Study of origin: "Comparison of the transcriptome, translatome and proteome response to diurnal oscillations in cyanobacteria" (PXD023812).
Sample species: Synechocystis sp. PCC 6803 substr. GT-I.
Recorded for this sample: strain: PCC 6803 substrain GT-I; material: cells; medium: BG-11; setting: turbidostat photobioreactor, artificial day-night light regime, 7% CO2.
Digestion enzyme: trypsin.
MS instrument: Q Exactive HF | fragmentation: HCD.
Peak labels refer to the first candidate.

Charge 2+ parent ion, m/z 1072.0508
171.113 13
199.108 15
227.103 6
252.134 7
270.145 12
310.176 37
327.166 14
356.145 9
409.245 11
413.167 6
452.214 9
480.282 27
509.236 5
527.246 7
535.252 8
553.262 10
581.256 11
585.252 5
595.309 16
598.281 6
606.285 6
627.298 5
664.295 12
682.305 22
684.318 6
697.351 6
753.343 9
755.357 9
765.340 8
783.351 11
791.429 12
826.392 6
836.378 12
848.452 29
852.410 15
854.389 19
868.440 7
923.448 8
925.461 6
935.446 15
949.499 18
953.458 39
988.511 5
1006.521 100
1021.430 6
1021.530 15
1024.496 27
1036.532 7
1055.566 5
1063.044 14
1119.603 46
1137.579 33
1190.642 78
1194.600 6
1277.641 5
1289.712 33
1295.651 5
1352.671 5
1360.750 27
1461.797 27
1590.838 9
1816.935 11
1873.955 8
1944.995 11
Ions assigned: a2 (171.11) | b2 (199.11) | int PE (227.10) | b3-H2O (252.13) | b3 (270.15) | y2 (310.18) | b4 (327.17) | int PEE (356.15) | y3 (409.25) | int GPEE (413.17) | int PAGPE (452.21) | y4 (480.28) | b6-H2O (535.25) | b6 (553.26) | int PAGPEE (581.26) | y5 (595.31) | int PEETAV (627.30) | b7-H2O (664.30) | b7 (682.31) | a8 (755.36) | b8-H2O (765.34) | b8 (783.35) | y7 (791.43) | a9 (826.39) | b9-H2O (836.38) | y8 (848.45) | b9 (854.39) | a10 (925.46) | b10-H2O (935.45) | y9 (949.50) | b10 (953.46) | y10-H2O (988.51) | y10 (1006.52) | y21^2 (1021.53) | b11 (1024.50) | prec-H2O^2 (1063.04) | y11 (1119.60) | b12 (1137.58) | y12 (1190.64) | b13 (1194.60) | b14-H2O (1277.64) | y13 (1289.71) | b14 (1295.65) | b15 (1352.67) | y14 (1360.75) | y15 (1461.80) | y16 (1590.84) | y18 (1816.94) | y19 (1873.96) | y20 (1945.00)
Candidates:
1) TPAGPEETAVAIGTGPVDAVYK (confidence 0.99)
Modified residues: none | Calculated monoisotopic mass: 2142.0845 Da | Precursor mass error: +1.2 ppm | Backbone bonds with an ion: 18 of 21 | Protein: 2-isopropylmalate synthase (leuA, P48576) | Position in protein: 430-451 | Precursor neutral mass: 2142.087 Da